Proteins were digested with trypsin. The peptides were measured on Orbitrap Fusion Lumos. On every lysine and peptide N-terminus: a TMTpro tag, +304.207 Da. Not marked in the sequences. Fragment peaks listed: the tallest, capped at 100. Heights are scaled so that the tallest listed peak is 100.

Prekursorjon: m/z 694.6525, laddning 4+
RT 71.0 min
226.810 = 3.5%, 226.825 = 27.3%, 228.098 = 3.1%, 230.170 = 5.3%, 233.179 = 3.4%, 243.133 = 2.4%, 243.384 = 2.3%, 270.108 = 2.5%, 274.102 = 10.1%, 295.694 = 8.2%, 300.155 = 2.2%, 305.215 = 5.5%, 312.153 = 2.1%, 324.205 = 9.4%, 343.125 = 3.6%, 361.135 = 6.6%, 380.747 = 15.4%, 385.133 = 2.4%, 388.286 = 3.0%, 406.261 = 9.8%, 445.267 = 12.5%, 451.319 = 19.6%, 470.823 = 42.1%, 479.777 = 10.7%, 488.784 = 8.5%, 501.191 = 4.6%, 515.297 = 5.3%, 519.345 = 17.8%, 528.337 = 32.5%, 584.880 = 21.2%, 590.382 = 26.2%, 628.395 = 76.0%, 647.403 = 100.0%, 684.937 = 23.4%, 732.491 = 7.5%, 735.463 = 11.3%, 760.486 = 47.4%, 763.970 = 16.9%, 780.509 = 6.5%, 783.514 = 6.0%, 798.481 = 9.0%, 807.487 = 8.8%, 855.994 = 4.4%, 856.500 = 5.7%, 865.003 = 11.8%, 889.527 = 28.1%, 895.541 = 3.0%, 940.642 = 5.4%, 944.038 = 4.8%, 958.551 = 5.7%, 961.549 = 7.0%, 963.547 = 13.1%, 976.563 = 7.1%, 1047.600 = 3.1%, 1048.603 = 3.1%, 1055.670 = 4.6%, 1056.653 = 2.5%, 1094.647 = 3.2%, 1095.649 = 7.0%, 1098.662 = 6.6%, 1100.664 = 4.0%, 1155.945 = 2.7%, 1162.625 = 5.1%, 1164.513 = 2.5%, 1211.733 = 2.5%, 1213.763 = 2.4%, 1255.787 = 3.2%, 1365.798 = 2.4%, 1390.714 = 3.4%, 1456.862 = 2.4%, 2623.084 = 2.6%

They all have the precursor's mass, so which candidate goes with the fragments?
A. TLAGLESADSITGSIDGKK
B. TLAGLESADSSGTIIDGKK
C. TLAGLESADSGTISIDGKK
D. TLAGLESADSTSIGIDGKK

Chosen: C (TLAGLESADSGTISIDGKK). Matched ions (b and y): 21 for A, 19 for B, 23 for C and 19 for D.

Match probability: 0.99
What each peak is: 451.319: y1; 940.642: y3; 470.823: y3++; 1055.670: y4; 528.337: y4++; 584.880: y5++; 1255.787: y6; 628.395: y6++; 684.937: y7++; 735.463: y8++; 763.970: y9++; 807.487: y10++; 865.003: y11++; 944.038: y13++; 406.261: b1; 519.345: b2; 590.382: b3; 647.403: b4; 760.486: b5; 889.527: b6; 976.563: b7; 1047.600: b8; 1162.625: b9; 798.481: y10-H2O++; 855.994: y11-H2O++; 958.551: b7-H2O; 732.491: a5; 243.133: internal LE; 274.102: internal SAD; 300.155: internal GLE; 361.135: internal SADS; 305.215: whole tag; 856.500: y11-H2O++ 13C; 1048.603: b8 13C